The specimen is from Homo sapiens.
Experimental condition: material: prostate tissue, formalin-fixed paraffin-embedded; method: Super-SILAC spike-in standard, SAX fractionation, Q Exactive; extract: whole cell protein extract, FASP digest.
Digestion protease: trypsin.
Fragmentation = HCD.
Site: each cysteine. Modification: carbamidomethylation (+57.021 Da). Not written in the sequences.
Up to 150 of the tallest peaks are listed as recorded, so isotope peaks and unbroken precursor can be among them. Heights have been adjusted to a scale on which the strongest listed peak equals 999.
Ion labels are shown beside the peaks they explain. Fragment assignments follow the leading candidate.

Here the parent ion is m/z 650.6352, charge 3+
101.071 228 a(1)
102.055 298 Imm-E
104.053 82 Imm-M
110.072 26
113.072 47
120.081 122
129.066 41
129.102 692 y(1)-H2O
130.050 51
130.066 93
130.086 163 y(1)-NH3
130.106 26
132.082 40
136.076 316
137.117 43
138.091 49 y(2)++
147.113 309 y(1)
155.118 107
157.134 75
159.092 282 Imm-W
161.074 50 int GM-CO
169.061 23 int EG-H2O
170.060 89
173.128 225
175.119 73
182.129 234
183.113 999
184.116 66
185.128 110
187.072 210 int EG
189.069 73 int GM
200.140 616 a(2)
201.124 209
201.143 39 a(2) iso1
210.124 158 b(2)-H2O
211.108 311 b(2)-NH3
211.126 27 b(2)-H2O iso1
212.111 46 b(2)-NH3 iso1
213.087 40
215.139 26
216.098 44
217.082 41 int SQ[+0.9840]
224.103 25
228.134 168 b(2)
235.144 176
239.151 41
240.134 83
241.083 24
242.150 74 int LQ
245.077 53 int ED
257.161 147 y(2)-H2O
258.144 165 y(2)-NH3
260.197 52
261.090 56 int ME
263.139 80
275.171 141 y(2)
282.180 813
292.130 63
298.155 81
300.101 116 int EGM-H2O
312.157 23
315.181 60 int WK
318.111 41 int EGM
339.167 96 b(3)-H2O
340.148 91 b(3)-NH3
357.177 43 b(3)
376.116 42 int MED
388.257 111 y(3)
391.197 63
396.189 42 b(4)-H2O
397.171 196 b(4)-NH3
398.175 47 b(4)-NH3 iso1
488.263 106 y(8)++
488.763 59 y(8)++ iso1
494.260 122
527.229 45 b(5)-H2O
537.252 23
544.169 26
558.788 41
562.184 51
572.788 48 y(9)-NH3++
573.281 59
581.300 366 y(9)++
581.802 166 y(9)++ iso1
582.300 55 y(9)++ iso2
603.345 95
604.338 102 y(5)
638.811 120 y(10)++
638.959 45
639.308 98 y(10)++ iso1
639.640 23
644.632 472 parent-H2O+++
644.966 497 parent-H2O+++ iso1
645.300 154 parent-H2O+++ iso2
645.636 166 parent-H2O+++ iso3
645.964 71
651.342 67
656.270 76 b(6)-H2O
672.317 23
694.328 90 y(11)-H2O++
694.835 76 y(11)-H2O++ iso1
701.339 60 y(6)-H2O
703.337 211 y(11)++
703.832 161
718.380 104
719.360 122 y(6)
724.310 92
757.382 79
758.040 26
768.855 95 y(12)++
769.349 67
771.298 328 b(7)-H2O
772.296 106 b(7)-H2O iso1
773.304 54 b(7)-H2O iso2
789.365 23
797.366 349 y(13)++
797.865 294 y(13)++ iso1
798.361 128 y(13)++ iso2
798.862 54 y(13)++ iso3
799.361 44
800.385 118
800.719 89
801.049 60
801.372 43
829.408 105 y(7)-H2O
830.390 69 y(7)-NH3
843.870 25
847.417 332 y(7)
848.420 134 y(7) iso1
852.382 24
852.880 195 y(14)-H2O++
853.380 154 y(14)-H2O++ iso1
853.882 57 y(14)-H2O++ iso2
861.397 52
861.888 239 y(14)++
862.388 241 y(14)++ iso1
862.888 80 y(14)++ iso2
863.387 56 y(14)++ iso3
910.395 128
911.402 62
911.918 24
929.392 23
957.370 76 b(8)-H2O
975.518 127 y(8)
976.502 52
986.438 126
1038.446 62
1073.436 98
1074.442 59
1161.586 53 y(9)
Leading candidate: QVEGMEDWKQDSQ[+0.9840]LQK, probability 90% / QVEGMEDWKQ[+0.9840]DSQLQK, probability 5%
Too few site-determining ions to place the modification firmly.
Modified residues: deamidation on Q13 | Theoretical neutral mass: 1948.8837 Da | Intensity explained: 63% | Cleavages seen: 13 of 15 | Measured neutral mass: 1948.884 Da | Stretches of unproven order: Q1-V2, S12-Q13